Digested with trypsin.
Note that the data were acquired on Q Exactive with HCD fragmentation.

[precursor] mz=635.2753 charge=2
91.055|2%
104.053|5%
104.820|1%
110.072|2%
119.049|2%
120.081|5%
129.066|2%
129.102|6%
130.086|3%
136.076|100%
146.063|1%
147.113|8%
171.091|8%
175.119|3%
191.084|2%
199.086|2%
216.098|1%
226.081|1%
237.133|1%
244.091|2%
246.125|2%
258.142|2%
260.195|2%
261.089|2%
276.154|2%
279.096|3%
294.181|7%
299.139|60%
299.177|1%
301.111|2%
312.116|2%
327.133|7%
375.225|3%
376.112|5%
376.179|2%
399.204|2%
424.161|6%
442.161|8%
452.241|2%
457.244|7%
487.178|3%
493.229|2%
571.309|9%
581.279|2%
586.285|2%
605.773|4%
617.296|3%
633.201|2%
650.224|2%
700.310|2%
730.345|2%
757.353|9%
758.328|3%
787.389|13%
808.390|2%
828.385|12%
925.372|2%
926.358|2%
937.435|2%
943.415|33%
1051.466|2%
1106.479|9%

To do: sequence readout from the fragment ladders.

The precursor sits at m/z 635.2753 with charge 2+, so the neutral mass is 1268.536 Da.

y ions, from the C-terminus, starting at water plus a proton (19.018):
y1 147.113: +128.095 = K
y2 294.181: +147.068 = F
y3 457.244: +163.063 = Y
y4 586.285: +129.041 = E
y6 757.353: +171.068 = possibly G + N (order not shown)
y7 828.385: +71.032 = A
y8 943.415: +115.030 = D
y9 1106.479: +163.064 = Y
Mass difference, last y ion to MH+: 163.06 = Y

b series, N-terminal residue first, counted from a proton (1.007):
b2 327.133: +326.126 = a mass that would fit Y + Y
b3 442.161: +115.028 = D

Together the steps give YYDA[171.068 Da]EYFK, with each open stretch written as its mass.

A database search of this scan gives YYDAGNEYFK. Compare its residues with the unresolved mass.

GN accounts for the 171.068 gap (calc. 171.064).
Total: 1268.535 Da calculated, 1268.536 Da from the precursor.

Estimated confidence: high, 99%
Interpreted peaks: {"147.113": "y(1)", "294.181": "y(2)", "457.244": "y(3)", "586.285": "y(4)", "757.353": "y(6)", "828.385": "y(7)", "943.415": "y(8)", "1106.479": "y(9)", "327.133": "b(2)", "442.161": "b(3)", "129.102": "y(1)-H2O", "130.086": "y(1)-NH3", "299.139": "a(2)", "129.066": "internal AG", "216.098": "internal NE-CO", "226.081": "internal NE-H2O", "244.091": "internal NE", "279.096": "internal YD", "120.081": "Imm-F", "136.076": "Imm-Y"}